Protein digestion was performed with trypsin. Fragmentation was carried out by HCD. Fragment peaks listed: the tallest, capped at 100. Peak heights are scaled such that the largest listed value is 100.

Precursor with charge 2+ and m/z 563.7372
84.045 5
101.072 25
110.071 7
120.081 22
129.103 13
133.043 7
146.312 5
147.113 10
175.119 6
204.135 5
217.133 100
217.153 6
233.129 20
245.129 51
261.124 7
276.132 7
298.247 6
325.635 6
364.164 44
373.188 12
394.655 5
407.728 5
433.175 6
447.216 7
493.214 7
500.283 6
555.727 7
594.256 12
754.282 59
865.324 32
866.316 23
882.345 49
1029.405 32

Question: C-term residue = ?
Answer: Lysine [K].

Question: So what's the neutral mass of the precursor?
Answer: The value is 1125.460 Da, the product of (m/z − 1.00728) and 2.

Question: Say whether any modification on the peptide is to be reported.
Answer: Yes, the following: carbamidomethylation on C4 and carbamidomethylation on C7.

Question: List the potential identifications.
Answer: PFQC[Carbamidomethyl]TEC[Carbamidomethyl]GK
Probability: 99%

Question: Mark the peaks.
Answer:
y1	147.11
y2	204.14
y3	364.16
y4	493.21
y5	594.26
y6	754.28
y7	882.35
y8	1029.41
b2	245.13
b3	373.19
y1-H2O	129.10
y7-NH3	865.32
a2	217.13
int(FQ)	276.13
imm. E-H2O	84.05
imm. Q	101.07
imm. F	120.08
imm. C(cam)	133.04

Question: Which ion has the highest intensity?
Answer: The annotation at m/z 217.133 is a2, which stands for the first 2 residues (PF), charge 1+, minus CO.

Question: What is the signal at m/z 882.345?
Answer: The peak at m/z 882.345 is y7: the last 7 residues (QCTECGK), charge 1+.

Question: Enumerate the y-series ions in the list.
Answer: y1, y2, y3, y4, y5, y6, y7 and y8.